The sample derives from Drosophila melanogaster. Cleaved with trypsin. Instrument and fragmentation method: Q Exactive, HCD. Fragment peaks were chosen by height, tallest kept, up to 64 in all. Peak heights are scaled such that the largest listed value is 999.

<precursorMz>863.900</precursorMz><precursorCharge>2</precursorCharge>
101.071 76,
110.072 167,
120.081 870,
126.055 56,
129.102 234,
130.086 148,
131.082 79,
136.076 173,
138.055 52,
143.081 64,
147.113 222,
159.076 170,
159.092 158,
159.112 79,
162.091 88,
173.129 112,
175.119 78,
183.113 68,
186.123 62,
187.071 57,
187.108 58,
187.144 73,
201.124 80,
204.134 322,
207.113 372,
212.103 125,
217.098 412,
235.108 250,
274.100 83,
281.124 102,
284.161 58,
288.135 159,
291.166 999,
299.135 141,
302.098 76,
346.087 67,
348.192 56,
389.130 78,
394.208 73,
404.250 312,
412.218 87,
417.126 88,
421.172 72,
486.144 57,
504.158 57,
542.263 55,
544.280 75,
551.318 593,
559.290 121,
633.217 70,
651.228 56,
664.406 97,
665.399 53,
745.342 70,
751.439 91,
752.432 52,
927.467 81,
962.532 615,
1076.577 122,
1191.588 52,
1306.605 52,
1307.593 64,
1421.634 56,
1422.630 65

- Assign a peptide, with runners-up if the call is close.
  FSADDDNPNSIFISGK
Estimated probability: 0.99

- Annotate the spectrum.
  120.08: imm(F), 129.10: y1-H2O, 130.09: y1-NH3, 131.08: SA-CO internal, 147.11: y1, 159.08: SA internal, 173.13: SI-CO internal, 183.11: SI-H2O internal, 186.12: y2-H2O, 187.07: AD internal, 187.11: y2-NH3, 201.12: SI internal, 204.13: y2, 207.11: a2, 212.10: NP internal, 217.10: b2-H2O, 235.11: b2, 281.12: PNS-H2O internal, 288.14: b3-H2O, 291.17: y3, 299.14: PNS internal, 302.10: ADD internal, 346.09: DDD internal, 348.19: SIF internal, 389.13: SADD internal, 404.25: y4, 412.22: PNSI internal, 417.13: ADDD internal, 421.17: b4, 551.32: y5, 559.29: PNSIF internal, 633.22: b6-H2O, 651.23: b6, 664.41: y6, 751.44: y7, 962.53: y9, 1076.58: y10, 1191.59: y11, 1306.61: y12, 1421.63: y13, 1422.63: y13+i